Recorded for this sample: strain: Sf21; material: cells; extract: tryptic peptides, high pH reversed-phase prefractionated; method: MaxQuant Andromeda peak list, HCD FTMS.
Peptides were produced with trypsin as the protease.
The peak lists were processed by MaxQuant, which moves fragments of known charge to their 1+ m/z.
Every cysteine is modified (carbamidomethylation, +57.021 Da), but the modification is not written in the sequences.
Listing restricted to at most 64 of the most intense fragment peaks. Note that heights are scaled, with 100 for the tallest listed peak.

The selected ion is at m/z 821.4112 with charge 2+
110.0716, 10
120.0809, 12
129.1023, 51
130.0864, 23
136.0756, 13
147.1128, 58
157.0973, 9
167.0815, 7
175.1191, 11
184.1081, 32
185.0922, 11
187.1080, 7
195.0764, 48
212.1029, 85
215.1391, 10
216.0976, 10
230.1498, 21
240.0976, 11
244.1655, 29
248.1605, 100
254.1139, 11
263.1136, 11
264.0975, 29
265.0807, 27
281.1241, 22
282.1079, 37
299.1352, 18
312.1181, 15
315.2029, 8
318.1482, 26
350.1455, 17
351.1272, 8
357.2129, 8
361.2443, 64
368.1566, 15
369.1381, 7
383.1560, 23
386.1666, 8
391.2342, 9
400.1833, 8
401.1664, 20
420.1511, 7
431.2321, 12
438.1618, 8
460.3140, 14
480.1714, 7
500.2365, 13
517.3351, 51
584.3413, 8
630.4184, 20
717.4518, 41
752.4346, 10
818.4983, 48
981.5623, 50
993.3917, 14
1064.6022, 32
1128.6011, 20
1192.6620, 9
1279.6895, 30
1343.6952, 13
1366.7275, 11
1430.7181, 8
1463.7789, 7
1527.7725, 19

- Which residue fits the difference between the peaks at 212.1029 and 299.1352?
  The interval measures 87.0323 and matches serine (S), residue mass 87.0320.

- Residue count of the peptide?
  Residue count: 15.

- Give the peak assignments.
  147.1128 y1
248.1605 y2
361.2443 y3
460.3140 y4
517.3351 y5
630.4184 y6
717.4518 y7
818.4983 y8
981.5623 y9
1128.6011 y10
1343.6952 y12
1430.7181 y13
1527.7725 y14
212.1029 b2
299.1352 b3
386.1666 b4
129.1023 y1-H2O
130.0864 y1-NH3
230.1498 y2-H2O
1064.6022 y10-CH4SO
1192.6620 y11-CH4SO
1279.6895 y12-CH4SO
1366.7275 y13-CH4SO
1463.7789 y14-CH4SO
195.0764 b2-NH3
281.1241 b3-H2O
282.1079 b3-NH3
368.1566 b4-H2O
369.1381 b4-NH3
184.1081 a2
157.0973 internal GV
167.0815 internal PS-H2O
185.0922 internal PS
215.1391 internal IT
216.0976 internal SQ
357.2129 internal SLGV
400.1833 internal PSSQ
136.0756 immonium Y

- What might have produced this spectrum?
  #1 NPSSQM(ox)YTSLGVITK (99%)

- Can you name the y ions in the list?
  y1, y2, y3, y4, y5, y6, y7, y8, y9, y10, y12, y13 and y14.

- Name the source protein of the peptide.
  Ribosome biogenesis protein NSA2 homolog (SFRICE_027142, A0A2H1WQN3, Spodoptera frugiperda), residues 201 to 215; it is shared, with other genes numbering 2.

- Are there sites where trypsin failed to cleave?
  None present.

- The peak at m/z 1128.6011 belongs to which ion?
  m/z: 1128.6011 | Ion: y10 | Description: the last 10 residues (MYTSLGVITK), charge 1+